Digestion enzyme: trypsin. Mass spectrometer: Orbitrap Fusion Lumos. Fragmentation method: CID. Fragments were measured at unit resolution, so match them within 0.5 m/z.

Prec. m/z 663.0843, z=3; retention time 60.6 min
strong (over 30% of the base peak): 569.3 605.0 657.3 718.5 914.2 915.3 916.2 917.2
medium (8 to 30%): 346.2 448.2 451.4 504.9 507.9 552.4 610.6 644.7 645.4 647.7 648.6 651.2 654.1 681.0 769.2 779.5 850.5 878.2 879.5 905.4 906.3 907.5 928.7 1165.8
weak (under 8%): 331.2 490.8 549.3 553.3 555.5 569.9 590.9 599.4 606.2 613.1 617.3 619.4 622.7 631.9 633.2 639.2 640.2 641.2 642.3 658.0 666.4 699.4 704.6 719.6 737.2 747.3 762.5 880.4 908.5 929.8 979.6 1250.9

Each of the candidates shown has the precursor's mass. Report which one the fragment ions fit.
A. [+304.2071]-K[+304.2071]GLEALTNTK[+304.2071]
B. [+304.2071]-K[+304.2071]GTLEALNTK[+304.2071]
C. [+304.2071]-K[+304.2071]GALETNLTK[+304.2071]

Option B: [+304.2071]-K[+304.2071]GTLEALNTK[+304.2071]. Matches (b and y ions) = 10 for A, 14 for B and 10 for C.

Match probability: 99%
Ions assigned:
* 448.2 = b3++
* 451.4 = y1+
* 504.9 = b4++
* 552.4 = y2+
* 553.3 = y2+ 13C
* 569.3 = b5++
* 605.0 = b6++
* 648.6 = y3-H2O+
* 657.3 = prec-H2O+++
* 666.4 = y3+
* 718.5 = b8++
* 762.5 = y4-NH3+
* 769.2 = b9++
* 779.5 = y4+
* 850.5 = y5+
* 979.6 = y6+
* 1250.9 = y9+